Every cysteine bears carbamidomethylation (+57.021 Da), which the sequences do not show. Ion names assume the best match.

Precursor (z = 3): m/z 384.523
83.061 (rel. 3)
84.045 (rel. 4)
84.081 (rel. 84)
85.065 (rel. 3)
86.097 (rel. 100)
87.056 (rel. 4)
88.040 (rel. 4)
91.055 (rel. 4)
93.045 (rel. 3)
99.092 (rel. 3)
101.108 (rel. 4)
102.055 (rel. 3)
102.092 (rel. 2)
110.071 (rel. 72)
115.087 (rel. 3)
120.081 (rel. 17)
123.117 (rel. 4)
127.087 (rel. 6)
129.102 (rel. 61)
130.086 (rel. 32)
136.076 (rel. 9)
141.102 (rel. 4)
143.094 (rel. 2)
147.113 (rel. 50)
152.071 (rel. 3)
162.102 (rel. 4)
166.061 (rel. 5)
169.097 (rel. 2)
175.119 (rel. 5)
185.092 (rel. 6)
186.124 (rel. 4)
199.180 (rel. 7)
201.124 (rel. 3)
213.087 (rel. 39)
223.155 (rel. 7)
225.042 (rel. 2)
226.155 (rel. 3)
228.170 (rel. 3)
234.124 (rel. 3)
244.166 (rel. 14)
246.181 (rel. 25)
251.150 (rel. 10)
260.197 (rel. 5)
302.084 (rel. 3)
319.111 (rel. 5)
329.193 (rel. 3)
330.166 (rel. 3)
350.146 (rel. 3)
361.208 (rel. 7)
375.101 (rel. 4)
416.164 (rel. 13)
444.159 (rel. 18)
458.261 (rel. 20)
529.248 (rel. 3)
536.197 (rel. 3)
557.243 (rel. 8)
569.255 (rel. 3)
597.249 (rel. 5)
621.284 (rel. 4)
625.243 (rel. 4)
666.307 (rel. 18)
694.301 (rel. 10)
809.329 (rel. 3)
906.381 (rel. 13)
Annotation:
ion	m/z
imm(K-NH3)	84.081
imm(N)	87.056
a1	101.108
b2^2+	129.102
y1-NH3	130.086
y1	147.113
b3^2+	186.124
y2-H2O	228.170
y2	246.181
ID: KKNNNCM[+15.9949]VK (confidence 85%); or none of these (confidence 15%)
Formula: C45H82N16O15S2
Intensity explained: 34%
Bonds covered: 4 of 8
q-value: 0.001
Protein: Uncharacterized protein (PF3D7_0406900, C0H493)
Taxon: Plasmodium falciparum
Neutral mass: 1150.547 Da
Stretches of unproven order: N4-M7

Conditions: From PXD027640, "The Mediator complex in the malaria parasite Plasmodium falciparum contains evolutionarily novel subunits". The sample is from Plasmodium falciparum 3D7. Conditions of this sample: strain: 3D7; genotype: PfMed31 HA-tagged; treatment: bait: PfMed31-HA. Digestion was done with trypsin. The mass spectrometer was Q Exactive.